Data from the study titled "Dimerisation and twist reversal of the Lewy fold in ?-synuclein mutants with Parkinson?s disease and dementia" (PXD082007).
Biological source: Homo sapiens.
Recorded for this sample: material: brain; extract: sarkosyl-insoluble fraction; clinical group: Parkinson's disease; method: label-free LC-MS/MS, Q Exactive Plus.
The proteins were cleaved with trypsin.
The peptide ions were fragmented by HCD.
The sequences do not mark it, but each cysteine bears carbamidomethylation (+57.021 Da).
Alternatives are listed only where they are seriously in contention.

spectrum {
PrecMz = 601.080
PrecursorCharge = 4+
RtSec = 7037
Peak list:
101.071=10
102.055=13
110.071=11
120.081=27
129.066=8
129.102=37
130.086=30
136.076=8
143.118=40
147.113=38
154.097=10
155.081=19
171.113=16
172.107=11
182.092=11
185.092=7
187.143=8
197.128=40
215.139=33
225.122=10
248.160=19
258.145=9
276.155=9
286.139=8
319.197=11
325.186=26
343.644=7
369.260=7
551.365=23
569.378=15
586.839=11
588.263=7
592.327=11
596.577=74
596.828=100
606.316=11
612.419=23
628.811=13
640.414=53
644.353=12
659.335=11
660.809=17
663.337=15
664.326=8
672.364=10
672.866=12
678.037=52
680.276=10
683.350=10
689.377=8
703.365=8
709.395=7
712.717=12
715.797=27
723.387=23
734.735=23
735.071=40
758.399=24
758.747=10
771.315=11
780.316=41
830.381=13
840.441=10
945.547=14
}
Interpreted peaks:
m/z 147.113: y(1)+ +K
m/z 248.160: y(2)+ +T
m/z 319.197: y(3)+ +A
m/z 945.547: y(9)+
m/z 586.839: y(11)++ +NI
m/z 644.353: y(12)++ +D
m/z 672.866: y(13)++ +G
m/z 723.387: y(14)++ +T
m/z 678.037: y(19)+++
m/z 734.735: y(21)+++ +GI
m/z 129.102: y(1)-H2O+
m/z 130.086: y(1)-NH3+
m/z 182.092: b(2)-H2O+
m/z 709.395: b(7)-NH3+
m/z 840.441: b(8)-NH3+
m/z 606.316: b(12)-H2O++
m/z 663.337: b(13)-H2O++
m/z 101.071: a(1)+
m/z 172.107: a(2)+
m/z 596.577: parent-H2O++++
m/z 596.828: parent-NH3++++
m/z 258.145: internal-VTG
m/z 735.071: y(21)+++ isotope
Leading candidate: QAGITVRMVTGDNINTARAIATK 90%
Mods: none; Share of listed intensity explained: 46%; Bond coverage: 10 of 22; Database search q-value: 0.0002; Protein match: Plasma membrane calcium-transporting ATPase 4 (ATP2B4, P23634); Residues: 687-709; Taxon: Homo sapiens; Stretches of unproven order: Q1-A2, G3-I4, T5-V9, N13-I14, N15-I20